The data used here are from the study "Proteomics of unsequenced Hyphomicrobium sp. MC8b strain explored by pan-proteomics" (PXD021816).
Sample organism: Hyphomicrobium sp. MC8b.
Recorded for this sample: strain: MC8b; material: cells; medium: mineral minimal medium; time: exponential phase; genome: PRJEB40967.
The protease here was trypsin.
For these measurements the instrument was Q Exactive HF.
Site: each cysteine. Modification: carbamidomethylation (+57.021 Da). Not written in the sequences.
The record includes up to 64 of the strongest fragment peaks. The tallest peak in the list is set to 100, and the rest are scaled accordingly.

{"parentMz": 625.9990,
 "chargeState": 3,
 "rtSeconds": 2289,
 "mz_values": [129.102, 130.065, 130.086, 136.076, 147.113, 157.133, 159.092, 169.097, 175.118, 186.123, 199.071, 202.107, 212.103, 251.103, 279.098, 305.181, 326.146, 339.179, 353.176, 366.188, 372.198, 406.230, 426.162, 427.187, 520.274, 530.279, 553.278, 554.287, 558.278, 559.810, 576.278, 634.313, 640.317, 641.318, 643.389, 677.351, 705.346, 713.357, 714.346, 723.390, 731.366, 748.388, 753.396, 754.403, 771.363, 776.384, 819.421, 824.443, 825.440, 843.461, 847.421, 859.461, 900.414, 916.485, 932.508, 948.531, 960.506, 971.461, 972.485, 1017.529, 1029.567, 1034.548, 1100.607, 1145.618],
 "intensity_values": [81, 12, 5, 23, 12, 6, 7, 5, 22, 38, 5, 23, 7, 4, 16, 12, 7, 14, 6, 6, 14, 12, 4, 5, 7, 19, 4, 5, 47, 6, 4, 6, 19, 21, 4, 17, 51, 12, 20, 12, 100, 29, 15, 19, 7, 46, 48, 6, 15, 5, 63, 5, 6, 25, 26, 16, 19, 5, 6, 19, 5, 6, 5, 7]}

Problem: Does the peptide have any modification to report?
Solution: No modification to report.

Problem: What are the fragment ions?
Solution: [(147.113, "y1"), (305.181, "y3"), (406.230, "y4"), (520.274, "y5"), (634.313, "y6"), (731.366, "y7"), (366.188, "y7²⁺"), (859.461, "y8"), (916.485, "y9"), (1029.567, "y10"), (1100.607, "y11"), (372.198, "b4"), (558.278, "b5"), (705.346, "b6"), (353.176, "b6²⁺"), (776.384, "b7"), (847.421, "b8"), (960.506, "b9"), (1017.529, "b10"), (1145.618, "b11"), (129.102, "y1-H2O"), (130.086, "y1-NH3"), (713.357, "y7-H2O"), (714.346, "y7-NH3"), (530.279, "a5"), (677.351, "a6"), (748.388, "a7"), (819.421, "a8"), (932.508, "a9"), (186.123, "internal GK"), (212.103, "internal PN"), (326.146, "internal PNN"), (159.092, "Imm-W")]

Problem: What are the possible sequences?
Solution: RGSAWFAALGKPNNTGTK - firm